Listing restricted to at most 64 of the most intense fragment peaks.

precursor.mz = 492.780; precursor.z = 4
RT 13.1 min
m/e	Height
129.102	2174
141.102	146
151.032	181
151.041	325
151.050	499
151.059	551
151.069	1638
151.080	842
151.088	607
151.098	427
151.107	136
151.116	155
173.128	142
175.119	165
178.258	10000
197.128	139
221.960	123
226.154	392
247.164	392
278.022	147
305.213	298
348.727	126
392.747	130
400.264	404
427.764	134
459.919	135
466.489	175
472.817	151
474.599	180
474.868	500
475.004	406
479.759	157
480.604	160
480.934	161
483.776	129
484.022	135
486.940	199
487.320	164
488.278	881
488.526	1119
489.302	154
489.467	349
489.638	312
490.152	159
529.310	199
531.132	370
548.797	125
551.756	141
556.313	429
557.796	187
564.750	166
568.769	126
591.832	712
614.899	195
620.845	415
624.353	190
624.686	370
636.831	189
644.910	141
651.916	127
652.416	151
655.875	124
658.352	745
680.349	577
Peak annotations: 175.12 -> y1; 400.26 -> y3; 529.31 -> y4; 658.35 -> y5; 557.80 -> y10²⁺; 636.83 -> y12²⁺; 680.35 -> y13²⁺; 624.35 -> y17³⁺; 226.15 -> b2; 305.21 -> b5²⁺; 348.73 -> b6²⁺; 427.76 -> b8²⁺; 556.31 -> b11²⁺; 591.83 -> b12²⁺; 655.88 -> b13²⁺; 480.60 -> b14³⁺; 548.80 -> y10-H2O²⁺; 247.16 -> b4-NH3²⁺; 483.78 -> b9-NH3²⁺; 488.28 -> p-H2O⁴⁺; 488.53 -> p-NH3⁴⁺; 480.93 -> b14³⁺ 13C; 624.69 -> y17³⁺ 13C
Proposed peptide: PKRKVSSAEGAAKEEPKR
Confidence in the match: 0.99
Modifications: none
Chemical formula: C83H146N28O27
Share of listed intensity explained: 26%
Bond coverage: 11 of 17
Protein: Non-histone chromosomal protein HMG-14 (HMGN1, P05114)
Position in protein: 2-19
Species: Homo sapiens

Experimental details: Organism(s): Homo sapiens. The peptides were measured without protease digestion. The instrument was Orbitrap Fusion Lumos, and the fragmentation method was HCD.